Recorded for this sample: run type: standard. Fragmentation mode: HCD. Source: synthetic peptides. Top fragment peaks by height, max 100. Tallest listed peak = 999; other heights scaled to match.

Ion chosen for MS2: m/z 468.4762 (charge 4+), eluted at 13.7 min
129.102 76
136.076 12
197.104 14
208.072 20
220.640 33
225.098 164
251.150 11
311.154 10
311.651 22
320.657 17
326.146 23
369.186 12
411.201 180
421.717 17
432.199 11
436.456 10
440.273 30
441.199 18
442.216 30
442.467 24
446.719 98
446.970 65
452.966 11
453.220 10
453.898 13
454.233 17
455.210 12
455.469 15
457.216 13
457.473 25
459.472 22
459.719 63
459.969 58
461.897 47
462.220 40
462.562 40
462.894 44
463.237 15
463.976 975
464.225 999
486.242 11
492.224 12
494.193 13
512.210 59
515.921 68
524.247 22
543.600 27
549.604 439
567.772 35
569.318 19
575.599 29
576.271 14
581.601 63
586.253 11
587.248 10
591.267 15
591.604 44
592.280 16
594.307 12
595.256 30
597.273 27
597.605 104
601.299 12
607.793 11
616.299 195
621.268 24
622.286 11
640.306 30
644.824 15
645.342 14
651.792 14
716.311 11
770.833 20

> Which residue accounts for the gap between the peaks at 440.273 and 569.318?
Taking the difference yields 129.045, in agreement with glutamate (E), residue mass 129.043.

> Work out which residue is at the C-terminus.
Residue: lysine (K).

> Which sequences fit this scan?
SHTGEKPYEC[Carbamidomethyl]LEHRK
Estimated probability: 0.99
Alternative assignments: none found

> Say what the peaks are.
y1-H2O	129.102
imm Y	136.076
a2	197.104
y3++	220.640
b2	225.098
b6-H2O++	311.651
b6++	320.657
b3	326.146
b7++	369.186
y9+++	411.201
y6++	421.717
y3	440.273
y14++++	446.719
y14++++ 13C	446.970
y10+++	453.898
y10+++ 13C	454.233
prec-H2O++++	463.976
prec-NH3++++	464.225
y7++	486.242
b5	512.210
y12+++	515.921
y13+++	549.604
y8++	567.772
y4	569.318
b14+++	575.599
b10++	595.256
y9++	616.299
b6	640.306
b11++	651.792
b12++	716.311